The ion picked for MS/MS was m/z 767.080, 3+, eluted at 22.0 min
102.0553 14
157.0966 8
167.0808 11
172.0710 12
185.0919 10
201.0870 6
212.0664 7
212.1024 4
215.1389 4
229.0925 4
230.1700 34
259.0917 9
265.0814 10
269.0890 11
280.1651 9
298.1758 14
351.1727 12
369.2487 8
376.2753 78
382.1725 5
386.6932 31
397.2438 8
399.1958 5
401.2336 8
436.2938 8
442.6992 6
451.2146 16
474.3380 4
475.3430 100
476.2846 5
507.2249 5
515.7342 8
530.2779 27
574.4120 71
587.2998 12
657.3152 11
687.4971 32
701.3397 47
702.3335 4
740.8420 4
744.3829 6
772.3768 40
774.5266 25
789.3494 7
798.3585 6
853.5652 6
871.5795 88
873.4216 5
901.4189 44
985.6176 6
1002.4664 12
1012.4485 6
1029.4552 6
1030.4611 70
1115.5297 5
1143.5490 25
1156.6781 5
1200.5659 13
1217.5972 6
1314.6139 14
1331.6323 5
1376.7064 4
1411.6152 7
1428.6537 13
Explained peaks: 376.2753 = y1; 475.3430 = y2; 574.4120 = y3; 687.4971 = y4; 774.5266 = y5; 871.5795 = y6; 436.2938 = y6^2; 985.6176 = y7; 1156.6781 = y9; 401.2336 = b3; 530.2779 = b4; 587.2998 = b5; 701.3397 = b6; 772.3768 = b7; 901.4189 = b8; 1030.4611 = b9; 1143.5490 = b10; 1200.5659 = b11; 1314.6139 = b12; 1428.6537 = b13; 853.5652 = y6-18; 1012.4485 = b9-18; 1411.6152 = b13-17; 744.3829 = a7; 873.4216 = a8; 1002.4664 = a9; 157.0966 = int. PS-28; 167.0808 = int. PS-18; 172.0710 = int. GN; 185.0919 = int. PS; 201.0870 = int. AE; 212.1024 = int. NP; 229.0925 = int. NN; 259.0917 = int. EE; 280.1651 = int. PSL-18; 298.1758 = int. PSL; 397.2438 = int. PSLV; 399.1958 = int. LGNN; 102.0553 = E immonium; 230.1700 = cleaved tag
Possible peptides:
1. [+229.1629]-GGGEGNAEELGNNPSLVVK[+229.1629] - 0.99
Formula: C92[13C]8H165N25[15N]2O34 | Intensity explained: 83% | Measured neutral mass: 2298.218 Da | Order taken from the database: G1-G3

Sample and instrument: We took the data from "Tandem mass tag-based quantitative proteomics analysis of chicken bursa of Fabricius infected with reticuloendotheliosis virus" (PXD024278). The biological material was derived from Gallus gallus. Experimental condition: strain: specific-pathogen-free chicken; material: bursa of Fabricius; fraction: 5. Proteolysis was carried out with trypsin. Fragment spectra were generated by HCD and measured on Q Exactive Plus.